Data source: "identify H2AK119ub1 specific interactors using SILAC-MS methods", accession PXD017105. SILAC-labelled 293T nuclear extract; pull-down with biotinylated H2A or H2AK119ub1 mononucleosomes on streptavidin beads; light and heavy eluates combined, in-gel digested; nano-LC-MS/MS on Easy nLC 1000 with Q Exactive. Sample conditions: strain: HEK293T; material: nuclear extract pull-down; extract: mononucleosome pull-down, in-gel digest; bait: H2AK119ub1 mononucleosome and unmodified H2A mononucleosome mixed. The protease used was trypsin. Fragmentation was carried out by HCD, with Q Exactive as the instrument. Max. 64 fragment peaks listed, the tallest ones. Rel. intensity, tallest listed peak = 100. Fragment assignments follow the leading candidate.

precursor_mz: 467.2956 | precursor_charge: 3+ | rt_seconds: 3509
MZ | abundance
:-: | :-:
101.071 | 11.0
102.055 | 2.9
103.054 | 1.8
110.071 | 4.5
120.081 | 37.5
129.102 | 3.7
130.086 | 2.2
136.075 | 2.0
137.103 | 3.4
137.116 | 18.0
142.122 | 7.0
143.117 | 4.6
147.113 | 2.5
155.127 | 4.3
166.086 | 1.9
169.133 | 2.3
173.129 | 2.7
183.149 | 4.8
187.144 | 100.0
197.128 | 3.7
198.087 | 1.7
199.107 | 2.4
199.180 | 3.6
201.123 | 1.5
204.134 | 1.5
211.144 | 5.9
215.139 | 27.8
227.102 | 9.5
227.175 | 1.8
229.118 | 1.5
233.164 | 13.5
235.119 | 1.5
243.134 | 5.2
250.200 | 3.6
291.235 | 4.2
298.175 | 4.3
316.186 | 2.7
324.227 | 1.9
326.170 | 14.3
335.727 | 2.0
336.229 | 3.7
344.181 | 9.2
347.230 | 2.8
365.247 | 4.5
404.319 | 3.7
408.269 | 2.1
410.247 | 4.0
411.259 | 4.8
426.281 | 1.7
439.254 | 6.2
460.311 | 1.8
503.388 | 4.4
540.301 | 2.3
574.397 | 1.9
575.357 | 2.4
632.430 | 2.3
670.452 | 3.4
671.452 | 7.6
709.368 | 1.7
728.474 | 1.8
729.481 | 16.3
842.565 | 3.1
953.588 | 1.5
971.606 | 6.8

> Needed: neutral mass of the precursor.
By the relation M = (m/z − 1.00728) × 3, M is 1398.865 Da.

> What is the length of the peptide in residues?
Length: 12 residues.

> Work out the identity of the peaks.
y1 +K[Label:13C(6)15N(2)] = 155.127; y2 +K[Label:13C(6)15N(2)] = 291.235; y3 +L = 404.319; y4 +V = 503.388; y5 +E = 632.430; y6 +P = 729.481; y6++ = 365.247; y7 +I = 842.565; y8 +E = 971.606; b2 +TI = 215.139; b3 +T = 316.186; y1-H2O = 137.116; b2-H2O = 197.128; b3-H2O = 298.175; b4-H2O = 411.259; b5-H2O = 540.301; a2 = 187.144; int IP-CO = 183.149; int PE-CO = 199.107; int EV-CO = 201.123; int IP = 211.144; int PE = 227.102; int EV = 229.118; int IE = 243.134; int LK[Label:13C(6)15N(2)] = 250.200; int PEV = 326.170; int TIE = 344.181; int IPEV = 439.254; immonium E = 102.055

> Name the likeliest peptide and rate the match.
TITIEIPEVLK[Label:13C(6)15N(2)]K[Label:13C(6)15N(2)]
Estimated confidence: 99%

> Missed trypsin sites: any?
No site was missed.